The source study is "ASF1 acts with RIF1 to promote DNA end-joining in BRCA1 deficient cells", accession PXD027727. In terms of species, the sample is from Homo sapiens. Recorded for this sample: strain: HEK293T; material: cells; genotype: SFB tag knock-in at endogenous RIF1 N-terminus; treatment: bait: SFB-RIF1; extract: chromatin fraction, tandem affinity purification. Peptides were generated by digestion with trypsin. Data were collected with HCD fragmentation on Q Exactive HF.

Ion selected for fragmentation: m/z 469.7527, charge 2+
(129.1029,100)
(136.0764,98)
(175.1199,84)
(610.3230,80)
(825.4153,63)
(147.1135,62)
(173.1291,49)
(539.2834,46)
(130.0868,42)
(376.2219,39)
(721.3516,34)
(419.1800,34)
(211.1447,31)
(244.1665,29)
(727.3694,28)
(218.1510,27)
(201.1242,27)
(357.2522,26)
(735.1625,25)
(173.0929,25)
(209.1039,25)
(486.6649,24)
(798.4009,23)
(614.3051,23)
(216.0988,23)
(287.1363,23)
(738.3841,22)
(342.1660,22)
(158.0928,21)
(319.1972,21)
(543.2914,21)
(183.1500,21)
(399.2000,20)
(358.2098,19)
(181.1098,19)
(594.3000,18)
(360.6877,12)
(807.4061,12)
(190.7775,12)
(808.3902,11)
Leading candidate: LSQAYGTAK (0.99)
Calculated monoisotopic mass: 937.4869 Da; Intensity explained: 62%; Cleavages seen: 8 of 8; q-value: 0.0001; Species: Homo sapiens; Residues whose order the peaks leave open: none
Assigned peaks: {"y1": 147.1135, "y2": 218.1510, "y3": 319.1972, "y4": 376.2219, "y5": 539.2834, "y6": 610.3230, "y7": 738.3841, "y8": 825.4153, "b2": 201.1242, "b7": 721.3516, "y1-H2O": 129.1029, "y1-NH3": 130.0868, "y4-H2O": 358.2098, "y7-H2O(2+)": 360.6877, "y8-H2O": 807.4061, "y8-NH3": 808.3902, "a2": 173.1291, "int TA": 173.0929, "int SQ": 216.0988, "int SQA": 287.1363, "Imm-Y": 136.0764}